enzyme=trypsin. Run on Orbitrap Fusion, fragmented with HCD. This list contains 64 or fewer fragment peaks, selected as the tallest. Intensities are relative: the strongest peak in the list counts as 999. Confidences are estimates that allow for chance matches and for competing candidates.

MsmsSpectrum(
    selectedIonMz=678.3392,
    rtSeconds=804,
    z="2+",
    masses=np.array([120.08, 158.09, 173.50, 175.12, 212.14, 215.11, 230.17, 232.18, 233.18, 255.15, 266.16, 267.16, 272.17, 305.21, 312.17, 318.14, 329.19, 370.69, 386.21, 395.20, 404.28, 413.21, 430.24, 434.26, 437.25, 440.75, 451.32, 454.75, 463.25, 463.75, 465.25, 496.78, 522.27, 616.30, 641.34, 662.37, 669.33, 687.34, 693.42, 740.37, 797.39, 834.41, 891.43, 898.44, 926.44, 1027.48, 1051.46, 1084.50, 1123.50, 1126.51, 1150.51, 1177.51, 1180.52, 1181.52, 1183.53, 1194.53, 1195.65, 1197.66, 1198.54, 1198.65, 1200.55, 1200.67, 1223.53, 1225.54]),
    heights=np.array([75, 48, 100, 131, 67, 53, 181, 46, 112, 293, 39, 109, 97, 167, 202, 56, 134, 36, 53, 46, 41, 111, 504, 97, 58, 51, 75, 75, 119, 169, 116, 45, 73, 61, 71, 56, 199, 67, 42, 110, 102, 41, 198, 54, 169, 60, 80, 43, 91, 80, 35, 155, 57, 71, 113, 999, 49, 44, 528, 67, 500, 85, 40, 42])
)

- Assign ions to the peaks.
  120.08 = Imm-F, 158.09 = y1-NH3, 175.12 = y1, 255.15 = y2-NH3, 272.17 = y2, 305.21 = whole tag, 312.17 = y3-NH3, 329.19 = y3, 413.21 = y4-NH3, 430.24 = y4, 437.25 = a1, 465.25 = b1, 522.27 = b2, 616.30 = y6, 641.34 = a3, 669.33 = b3, 687.34 = y7, 740.37 = b4, 797.39 = b5, 834.41 = y8, 891.43 = y9, 898.44 = a6, 926.44 = b6, 1027.48 = b7, 1084.50 = b8

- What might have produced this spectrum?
  [+304.2071]-C[+57.0215]GFAGETGPR
Estimated probability: 99%
Other candidates: none close

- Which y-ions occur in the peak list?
  y1, y2, y3, y4, y6, y7, y8 and y9.

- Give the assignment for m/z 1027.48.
  m/z: 1027.48 | Ion: b7 | Description: the first 7 residues (CGFAGET), charge 1+